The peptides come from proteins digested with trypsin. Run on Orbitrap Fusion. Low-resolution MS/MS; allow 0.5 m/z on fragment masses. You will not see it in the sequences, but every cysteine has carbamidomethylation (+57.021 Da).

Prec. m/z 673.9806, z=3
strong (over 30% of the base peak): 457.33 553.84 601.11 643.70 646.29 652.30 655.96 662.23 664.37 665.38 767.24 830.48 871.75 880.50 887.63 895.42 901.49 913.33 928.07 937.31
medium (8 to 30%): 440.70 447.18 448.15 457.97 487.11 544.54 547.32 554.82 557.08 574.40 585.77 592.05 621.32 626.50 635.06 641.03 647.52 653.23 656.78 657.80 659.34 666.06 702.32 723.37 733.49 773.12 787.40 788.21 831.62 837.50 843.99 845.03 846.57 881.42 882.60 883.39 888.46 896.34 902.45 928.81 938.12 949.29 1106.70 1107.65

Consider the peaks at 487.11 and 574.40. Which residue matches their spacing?
Gap of 87.29 observed, consistent with residue mass 87.03 for serine (S).

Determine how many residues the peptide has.
Residue count: 19.

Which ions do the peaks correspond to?
* 457.33 = b8++
* 487.11 = y5+
* 544.54 = b10++
* 574.40 = y6+
* 659.34 = b12++
* 767.24 = b14++
* 895.42 = b8-H2O+
* 896.34 = b8-H2O+ 13C
* 913.33 = b8+
* 937.31 = b18++
* 1107.65 = y11+

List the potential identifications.
* SPVRNPFDSSDDESGSPVK, probability 99%

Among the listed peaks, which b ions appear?
b8, b10, b12, b14 and b18.

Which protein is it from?
t-SNARE coiled-coil homology domain-containing protein (KP509_02G027300, A0A8T2VBA7), residues 2 to 20.

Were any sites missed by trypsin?
1; cleavage was missed after R4.